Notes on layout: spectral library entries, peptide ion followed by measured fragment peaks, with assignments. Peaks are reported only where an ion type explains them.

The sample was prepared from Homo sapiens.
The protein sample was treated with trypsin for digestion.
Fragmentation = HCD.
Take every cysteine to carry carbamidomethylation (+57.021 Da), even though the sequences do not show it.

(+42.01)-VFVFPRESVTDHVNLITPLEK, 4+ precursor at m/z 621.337
102.054 82 E immonium
110.071 379 H immonium
114.091 999 a1
120.080 158 F immonium
129.102 81 y1-H2O
130.086 83 y1-NH3
147.113 225 y1
258.145 134 y2-H2O
261.159 585 a2
276.155 173 y2
289.155 325 b2
388.224 70 b3
486.293 240 y4
582.347 75 y10(2+)
587.340 158 y5
699.044 277 y18(3+)
700.424 149 y6
732.068 764 y19(3+)
781.090 332 y20(3+)
781.422 570 y20(3+) M+1
813.510 83 y7
927.549 289 y8
1026.615 82 y9
Match probability: 0.99